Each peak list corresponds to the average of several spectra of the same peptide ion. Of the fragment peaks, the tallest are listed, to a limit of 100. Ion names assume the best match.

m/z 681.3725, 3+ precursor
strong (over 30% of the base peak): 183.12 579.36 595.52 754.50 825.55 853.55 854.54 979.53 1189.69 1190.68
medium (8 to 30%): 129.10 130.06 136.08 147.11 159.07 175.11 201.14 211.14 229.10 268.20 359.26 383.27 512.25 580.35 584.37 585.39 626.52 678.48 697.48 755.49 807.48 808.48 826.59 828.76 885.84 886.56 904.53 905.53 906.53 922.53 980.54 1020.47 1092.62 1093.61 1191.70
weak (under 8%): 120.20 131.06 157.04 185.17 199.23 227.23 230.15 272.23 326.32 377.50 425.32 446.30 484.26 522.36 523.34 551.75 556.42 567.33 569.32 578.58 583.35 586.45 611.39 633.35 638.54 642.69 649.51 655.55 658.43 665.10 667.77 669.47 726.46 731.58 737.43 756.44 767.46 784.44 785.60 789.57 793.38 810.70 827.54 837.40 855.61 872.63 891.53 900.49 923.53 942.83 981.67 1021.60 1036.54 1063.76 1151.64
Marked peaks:
175.11,y1+ +R
359.26,y3+ +AI
522.36,y4+ +Y
579.36,y5+ +G
678.48,y6+ +V
807.48,y7+ +E
922.53,y8+ +D
979.53,y9+ +G
1092.62,y10+ +L
1189.69,y11+ +P
595.52,y11++
584.37,b5+
697.48,b6+ +L
754.50,b7+ +G
853.55,b8+ +V
1063.76,b10+ +PL
789.57,y7-H2O+
904.53,y8-H2O+
905.53,y8-NH3+
567.33,b5-NH3+
737.43,b7-NH3+
556.42,a5+
669.47,a6+
825.55,a8+
136.08,immonium Y
580.35,y5+ isotope
585.39,b5+ isotope
755.49,b7+ isotope
808.48,y7+ isotope
854.54,b8+ isotope
906.53,y8-NH3+ isotope
923.53,y8+ isotope
980.54,y9+ isotope
1093.61,y10+ isotope
1190.68,y11+ isotope
Candidates, best first:
- RVAQELGVPLGDEVGYAIR	near certain
Elemental formula: C90H148N26O28
Calculated monoisotopic mass: 2041.0956 Da
Intensity explained: 64%
Cleavages seen: 13 of 18
Residues whose order the peaks leave open: R1-E5, A17-I18

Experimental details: Organism: Zea mays. Fragmented using HCD. MS2 resolution: low (0.5 m/z tolerance).